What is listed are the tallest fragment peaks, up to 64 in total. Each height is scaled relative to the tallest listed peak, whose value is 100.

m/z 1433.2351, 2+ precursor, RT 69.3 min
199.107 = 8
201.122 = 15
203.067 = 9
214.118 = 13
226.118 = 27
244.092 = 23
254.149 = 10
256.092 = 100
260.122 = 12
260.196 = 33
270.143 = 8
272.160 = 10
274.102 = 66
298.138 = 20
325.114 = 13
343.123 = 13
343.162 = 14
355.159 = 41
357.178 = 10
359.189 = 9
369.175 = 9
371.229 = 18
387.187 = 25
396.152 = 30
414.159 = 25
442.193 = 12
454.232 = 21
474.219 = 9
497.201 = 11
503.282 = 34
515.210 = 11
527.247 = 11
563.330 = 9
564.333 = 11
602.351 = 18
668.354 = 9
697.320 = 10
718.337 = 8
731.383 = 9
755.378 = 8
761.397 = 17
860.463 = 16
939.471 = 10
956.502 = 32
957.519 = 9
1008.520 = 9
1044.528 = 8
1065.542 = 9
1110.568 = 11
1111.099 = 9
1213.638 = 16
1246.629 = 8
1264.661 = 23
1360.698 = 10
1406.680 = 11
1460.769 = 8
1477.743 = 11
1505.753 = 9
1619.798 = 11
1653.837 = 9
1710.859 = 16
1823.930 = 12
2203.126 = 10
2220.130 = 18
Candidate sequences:
  DSAISATPAEVLGH(cam)VFGLSPQEVNELK (good)
PTMs: carbamidomethylation on H14; Molecular formula: C126H201N33O43; Precursor error: +0.0 ppm; Bond coverage: 16 of 26; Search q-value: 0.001; Neutral mass: 2864.456 Da
Peak labels: 260.196 = y2 | 503.282 = y4 | 602.351 = y5 | 731.383 = y6 | 956.502 = y8 | 1213.638 = y11 | 1360.698 = y12 | 1653.837 = y14 | 1710.859 = y15 | 1823.930 = y16 | 2220.130 = y20 | 1110.568 = y20^2 | 203.067 = b2 | 274.102 = b3 | 387.187 = b4 | 474.219 = b5 | 1406.680 = b14 | 1505.753 = b15 | 371.229 = y3-H2O | 939.471 = y8-NH3 | 2203.126 = y20-NH3 | 256.092 = b3-H2O | 369.175 = b4-H2O | 527.247 = b6-H2O | 359.189 = a4 | 199.107 = TP internal | 201.122 = IS internal | 214.118 = VN internal | 226.118 = PQ internal | 244.092 = NE internal | 254.149 = SAI-H2O internal | 260.122 = SAT internal | 270.143 = ATP internal | 272.160 = SAI internal | 298.138 = PAE internal | 343.162 = EVN internal | 355.159 = PQE internal | 357.178 = QEV internal | 442.193 = SPQE internal

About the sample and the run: Digest: trypsin. Fragmentation by HCD.